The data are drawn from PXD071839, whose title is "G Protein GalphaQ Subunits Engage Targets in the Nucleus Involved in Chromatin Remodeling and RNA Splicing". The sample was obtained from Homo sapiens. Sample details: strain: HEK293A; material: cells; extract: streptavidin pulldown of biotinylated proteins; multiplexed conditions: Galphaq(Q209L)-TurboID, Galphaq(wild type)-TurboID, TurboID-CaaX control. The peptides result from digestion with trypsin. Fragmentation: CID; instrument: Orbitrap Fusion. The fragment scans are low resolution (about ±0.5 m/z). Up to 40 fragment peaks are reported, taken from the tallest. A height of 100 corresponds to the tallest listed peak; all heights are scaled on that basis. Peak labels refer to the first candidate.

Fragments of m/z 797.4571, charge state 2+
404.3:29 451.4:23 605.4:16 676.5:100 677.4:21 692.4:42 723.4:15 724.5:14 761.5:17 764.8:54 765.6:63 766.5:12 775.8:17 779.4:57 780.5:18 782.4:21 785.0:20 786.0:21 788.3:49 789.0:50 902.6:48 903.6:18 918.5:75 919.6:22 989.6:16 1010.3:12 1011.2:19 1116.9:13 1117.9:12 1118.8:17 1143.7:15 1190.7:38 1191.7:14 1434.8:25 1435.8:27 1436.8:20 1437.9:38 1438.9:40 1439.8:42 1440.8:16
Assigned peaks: 451.4 is y1 +K[TMTpro], 676.5 is y3 +PQ, 902.6 is y5 +PE, 989.6 is y6 +S, 1190.7 is y8 +SN, 404.3 is b1 +[TMTpro]-V, 605.4 is b3 +SN, 692.4 is b4 +S, 918.5 is b6 +PE, 1143.7 is b8 +PQ, 761.5 is a5, 788.3 is precursor-H2O 2+, 677.4 is y3 isotope, 903.6 is y5 isotope, 919.6 is b6 isotope, 1191.7 is y8 isotope
Peptide call: [TMTpro]-VSNSPEPQK[TMTpro]
Conf.: confident, 99%
Alternatives: none
Formula: C57[13C]14H118N14[15N]4O22; Monoisotopic mass: 1592.9019 Da; Share of listed intensity explained: 46%; Bond coverage: 5 of 8; Observed mass: 1592.900 Da